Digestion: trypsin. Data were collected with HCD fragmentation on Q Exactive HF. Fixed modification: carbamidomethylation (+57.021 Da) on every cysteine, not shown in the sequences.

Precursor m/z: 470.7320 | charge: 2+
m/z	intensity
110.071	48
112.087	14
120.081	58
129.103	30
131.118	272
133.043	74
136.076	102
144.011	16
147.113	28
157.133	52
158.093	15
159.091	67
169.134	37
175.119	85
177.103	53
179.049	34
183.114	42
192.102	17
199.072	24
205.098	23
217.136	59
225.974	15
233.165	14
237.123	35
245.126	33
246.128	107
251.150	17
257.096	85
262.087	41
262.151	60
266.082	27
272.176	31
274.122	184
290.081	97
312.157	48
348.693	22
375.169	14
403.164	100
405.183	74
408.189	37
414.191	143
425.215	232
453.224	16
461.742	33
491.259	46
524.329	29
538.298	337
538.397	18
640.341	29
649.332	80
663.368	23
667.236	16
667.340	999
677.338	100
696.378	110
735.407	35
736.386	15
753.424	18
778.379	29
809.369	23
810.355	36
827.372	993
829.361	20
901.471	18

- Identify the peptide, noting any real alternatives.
  - ICEIYSR	99%

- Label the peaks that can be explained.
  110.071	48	unassigned
112.087	14	imm R-NH3
120.081	58	unassigned
129.103	30	unassigned
131.118	272	unassigned
133.043	74	imm C(cam)
136.076	102	imm Y
144.011	16	unassigned
147.113	28	unassigned
157.133	52	unassigned
158.093	15	y1-NH3
159.091	67	unassigned
169.134	37	unassigned
175.119	85	y1
177.103	53	unassigned
179.049	34	unassigned
183.114	42	unassigned
192.102	17	unassigned
199.072	24	unassigned
205.098	23	unassigned
217.136	59	unassigned
225.974	15	unassigned
233.165	14	unassigned
237.123	35	unassigned
245.126	33	y2-NH3
246.128	107	a2
251.150	17	unassigned
257.096	85	unassigned
262.087	41	int(CE-CO)
262.151	60	y2
266.082	27	unassigned
272.176	31	unassigned
274.122	184	b2
290.081	97	int(CE)
312.157	48	unassigned
348.693	22	unassigned
375.169	14	a3
403.164	100	b3
405.183	74	y6-H2O²⁺
408.189	37	y3-NH3
414.191	143	y6²⁺
425.215	232	y3
453.224	16	unassigned
461.742	33	unassigned
491.259	46	unassigned
524.329	29	unassigned
538.298	337	y4
538.397	18	unassigned
640.341	29	unassigned
649.332	80	y5-H2O
663.368	23	unassigned
667.236	16	unassigned
667.340	999	y5
677.338	100	unassigned
696.378	110	unassigned
735.407	35	unassigned
736.386	15	unassigned
753.424	18	unassigned
778.379	29	unassigned
809.369	23	y6-H2O
810.355	36	unassigned
827.372	993	y6
829.361	20	unassigned
901.471	18	unassigned

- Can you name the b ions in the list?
  b2 and b3.

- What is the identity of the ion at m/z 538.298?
  The annotation at m/z 538.298 is y4, which stands for the last 4 residues (IYSR), charge 1+.

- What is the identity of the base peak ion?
  m/z 667.340 is assigned as y5, that is, the last 5 residues (EIYSR), charge 1+.